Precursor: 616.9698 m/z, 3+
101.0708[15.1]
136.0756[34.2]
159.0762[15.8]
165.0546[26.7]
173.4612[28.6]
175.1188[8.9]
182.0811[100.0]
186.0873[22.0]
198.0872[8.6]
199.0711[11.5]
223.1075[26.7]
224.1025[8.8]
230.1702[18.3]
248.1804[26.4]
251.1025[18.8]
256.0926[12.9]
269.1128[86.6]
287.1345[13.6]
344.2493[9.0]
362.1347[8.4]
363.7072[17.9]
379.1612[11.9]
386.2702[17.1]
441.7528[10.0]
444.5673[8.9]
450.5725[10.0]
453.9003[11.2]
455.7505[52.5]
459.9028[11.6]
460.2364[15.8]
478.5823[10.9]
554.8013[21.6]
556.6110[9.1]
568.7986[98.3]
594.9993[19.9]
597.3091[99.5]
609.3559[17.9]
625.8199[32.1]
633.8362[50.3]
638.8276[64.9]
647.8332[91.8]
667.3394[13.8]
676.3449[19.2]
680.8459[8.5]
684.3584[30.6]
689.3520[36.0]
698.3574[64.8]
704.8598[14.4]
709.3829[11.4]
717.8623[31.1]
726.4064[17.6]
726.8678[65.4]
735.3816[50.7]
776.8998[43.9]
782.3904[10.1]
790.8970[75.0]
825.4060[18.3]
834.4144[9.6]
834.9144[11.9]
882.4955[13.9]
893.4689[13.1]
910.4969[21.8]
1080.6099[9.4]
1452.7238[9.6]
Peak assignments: {"y1": 182.0811, "y2": 269.1128, "b1": 386.2702, "b5": 726.4064, "b5(2+)": 363.7072, "b7": 910.4969, "b7(2+)": 455.7505, "b9(2+)": 568.7986, "b10(2+)": 597.3091, "b11(2+)": 647.8332, "b12(2+)": 698.3574, "b13": 1452.7238, "b13(2+)": 726.8678, "b14(2+)": 790.8970, "b15(2+)": 834.4144, "y2-18": 251.1025, "y3-18": 379.1612, "b5-17": 709.3829, "b7-17": 893.4689, "b11-18(2+)": 638.8276, "b12-18(2+)": 689.3520, "b13-18(2+)": 717.8623, "b14-17(2+)": 782.3904, "b15-18(2+)": 825.4060, "a7": 882.4955, "int. GT": 159.0762, "int. GQ": 186.0873, "int. TGQ": 287.1345, "immonium Q": 101.0708, "immonium Y": 136.0756, "intact tag": 230.1702, "b15(2+)+i": 834.9144}
Proposed peptides:
* [TMT6plex]-RPGGEPSPEGTTGQSY | 99%
Mods: a TMT 6/10/11-plex tag on the N-terminus; Formula: C75[13C]4H122N21[15N]O29; Monoisotopic mass: 1847.8853 Da; Precursor error: +1.2 ppm; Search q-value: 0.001; Protein match: Fibronectin (FN1, P02751); Protein positions: 2426-2441

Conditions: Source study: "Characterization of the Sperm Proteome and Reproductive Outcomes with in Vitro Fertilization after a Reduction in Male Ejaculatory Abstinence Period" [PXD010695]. The biological source of the sample is Homo sapiens. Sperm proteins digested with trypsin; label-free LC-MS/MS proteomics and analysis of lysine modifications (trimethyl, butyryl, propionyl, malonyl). Conditions of this sample: material: sperm from semen; clinical group: normal. Protein cleavage by trypsin. Recorded with HCD fragmentation (instrument: Orbitrap Fusion).